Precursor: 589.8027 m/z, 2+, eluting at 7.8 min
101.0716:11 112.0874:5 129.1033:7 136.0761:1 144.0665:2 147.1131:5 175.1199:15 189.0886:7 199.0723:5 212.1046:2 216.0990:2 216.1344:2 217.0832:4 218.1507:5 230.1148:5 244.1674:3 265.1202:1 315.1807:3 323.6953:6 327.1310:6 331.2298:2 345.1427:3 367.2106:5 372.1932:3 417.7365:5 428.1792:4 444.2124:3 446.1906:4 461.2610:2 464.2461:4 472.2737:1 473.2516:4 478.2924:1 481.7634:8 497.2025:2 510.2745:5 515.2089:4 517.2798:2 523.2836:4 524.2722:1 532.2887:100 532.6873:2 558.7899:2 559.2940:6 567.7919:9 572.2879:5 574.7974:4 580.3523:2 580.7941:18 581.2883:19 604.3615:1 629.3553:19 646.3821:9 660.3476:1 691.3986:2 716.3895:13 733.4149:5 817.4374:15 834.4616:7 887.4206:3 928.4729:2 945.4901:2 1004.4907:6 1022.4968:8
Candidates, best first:
1. DTQTSPAFRR, very high
Precursor mass error: +5.8 ppm
Intensity explained: 77%
Cleavages seen: 7 of 9
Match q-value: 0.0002
Source protein: Uncharacterized protein (DEACI_1899, A0A8S0Y2V4)
Residues: 7-16
Species: Acididesulfobacillus acetoxydans
Observed mass: 1177.591 Da
Order taken from the database: P6-A7, F8-R9
Identified fragments: y9++ = 532.2887 | prec-NH3++ = 581.2883 | y5-NH3 = 629.3553 | prec-H2O++ = 580.7941 | y7-NH3 = 817.4374 | y1 = 175.1199 | y6-NH3 = 716.3895 | immonium Q = 101.0716 | y5 = 646.3821 | y8++ = 481.7634 | a2 = 189.0886 | y7 = 834.4616 | y5++ = 323.6953 | b9 = 1004.4907 | b3-H2O = 327.1310 | immonium R-NH3 = 112.0874 | y6 = 733.4149 | int(TQ) = 230.1148 | y6++ = 367.2106 | b2-H2O = 199.0723 | y7++ = 417.7365 | b5-H2O = 515.2089 | y9-H2O++ = 523.2836 | b4-H2O = 428.1792 | y8-NH3++ = 473.2516 | b4 = 446.1906 | b2 = 217.0832 | b3 = 345.1427 | y5-NH3++ = 315.1807 | y8-NH3 = 945.4901 | int(TQ-H2O) = 212.1046 | y3-NH3 = 461.2610 | y3 = 478.2924

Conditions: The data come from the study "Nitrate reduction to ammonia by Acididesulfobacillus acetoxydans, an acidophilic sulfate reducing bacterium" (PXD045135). Organism: Acididesulfobacillus acetoxydans. Sample conditions: strain: DSM 29876; material: cells; medium: anoxic basal medium with glycerol and yeast extract; time: mid-exponential phase; treatment: sulfate as electron acceptor (20 mM sulfate). Proteolysis was carried out with trypsin. Fragmentation by HCD; spectra measured on Orbitrap Exploris 480.